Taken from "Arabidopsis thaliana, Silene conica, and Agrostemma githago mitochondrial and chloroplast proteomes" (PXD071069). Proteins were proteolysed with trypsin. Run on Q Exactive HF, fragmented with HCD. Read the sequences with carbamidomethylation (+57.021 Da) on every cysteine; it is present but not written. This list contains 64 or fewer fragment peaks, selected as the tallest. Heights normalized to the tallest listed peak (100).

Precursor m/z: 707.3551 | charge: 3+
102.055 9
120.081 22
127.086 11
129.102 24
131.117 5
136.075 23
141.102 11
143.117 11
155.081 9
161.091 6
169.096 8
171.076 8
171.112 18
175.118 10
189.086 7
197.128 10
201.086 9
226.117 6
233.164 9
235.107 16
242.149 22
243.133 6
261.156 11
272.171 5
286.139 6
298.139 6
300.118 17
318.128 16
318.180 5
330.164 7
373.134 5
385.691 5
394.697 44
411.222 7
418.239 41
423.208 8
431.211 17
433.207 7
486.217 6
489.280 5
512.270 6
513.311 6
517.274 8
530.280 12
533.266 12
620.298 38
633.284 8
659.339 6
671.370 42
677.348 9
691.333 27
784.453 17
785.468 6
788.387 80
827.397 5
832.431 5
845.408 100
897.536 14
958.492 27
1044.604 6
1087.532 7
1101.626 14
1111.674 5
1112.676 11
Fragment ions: 102.06 E immonium, 120.08 F immonium, 127.09 GP-CO internal, 141.10 PA-CO internal, 143.12 LG-CO internal, 155.08 GP internal, 161.09 a2, 169.10 PA internal, 171.08 b2-H2O, 171.11 LG internal, 175.12 y1, 189.09 b2, 201.09 AE internal, 226.12 GPA internal, 233.16 FL-CO internal, 243.13 EL internal, 261.16 FL internal, 286.14 LGD internal, 300.12 b3-H2O, 318.13 b3, 318.18 FLG internal, 330.16 SEL internal, 373.13 GDAE internal, 385.69 y8-H2O++, 394.70 y8++, 418.24 y4, 423.21 y9++, 431.21 b4, 433.21 FLGD internal, 512.27 b5-H2O, 530.28 b5, 533.27 y5, 620.30 y6, 659.34 b6-H2O, 677.35 b6, 691.33 y7, 788.39 y8, 827.40 y9-H2O, 845.41 y9, 958.49 y10, 1087.53 y11
Hits:
  TSELVFLGDAELGPASDGVSR, secure, 99%
Calculated mass: 2119.0433 Da | Explained intensity: 72% | Backbone bonds with an ion: 14 of 20 | Observed mass: 2119.043 Da | Order not fixed by the main ion series: T1-S2, L7-A10, G18-S20